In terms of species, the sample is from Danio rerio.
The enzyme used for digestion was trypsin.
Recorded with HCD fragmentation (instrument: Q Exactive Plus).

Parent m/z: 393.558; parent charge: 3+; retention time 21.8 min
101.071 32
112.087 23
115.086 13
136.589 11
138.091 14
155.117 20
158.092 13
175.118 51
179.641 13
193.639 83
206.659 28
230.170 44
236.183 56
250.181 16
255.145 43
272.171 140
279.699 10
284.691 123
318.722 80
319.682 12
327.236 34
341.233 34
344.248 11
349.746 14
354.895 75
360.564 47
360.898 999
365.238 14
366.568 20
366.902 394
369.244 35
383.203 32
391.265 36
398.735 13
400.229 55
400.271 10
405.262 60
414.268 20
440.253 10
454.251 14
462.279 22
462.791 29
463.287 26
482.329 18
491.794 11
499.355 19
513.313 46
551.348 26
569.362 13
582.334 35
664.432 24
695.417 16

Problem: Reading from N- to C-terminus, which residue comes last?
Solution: R = arginine.

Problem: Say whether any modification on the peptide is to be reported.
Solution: Yes. Modification list: a TMT 6/10/11-plex tag on the N-terminus and phosphorylation on S3.

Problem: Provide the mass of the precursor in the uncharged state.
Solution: 1177.652 Da; that is (m/z − 1.00728) times 3.

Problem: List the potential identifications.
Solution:
1. [+229.1629]-RLS[+79.9663]IQPR [99%]

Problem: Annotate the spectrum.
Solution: 360.90 = p-H3PO4+++, 272.17 = y2, 284.69 = b3-H3PO4++, 193.64 = b1++, 405.26 = b5-H3PO4++, 400.23 = y3, 175.12 = y1, 513.31 = y4, 230.17 = cleaved tag, 255.15 = y2-NH3, 582.33 = y5-H3PO4, 341.23 = b4-H3PO4++, 383.20 = y3-NH3, 101.07 = immonium Q, 112.09 = immonium R-NH3, 499.36 = b2, 482.33 = b2-NH3, 250.18 = b2++, 695.42 = y6-H3PO4, 454.25 = b5++, 158.09 = y1-NH3, 136.59 = y2++

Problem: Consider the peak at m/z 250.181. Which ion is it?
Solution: m/z 250.181 is identified as b2++, representing the first 2 residues (RL), charge 2+.

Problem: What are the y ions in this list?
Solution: y1, y2, y3 and y4.

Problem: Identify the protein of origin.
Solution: Pleckstrin homology domain-containing family A member 6 isoform X1 (plekha6, A0AC58GSS8), residues 494 to 500.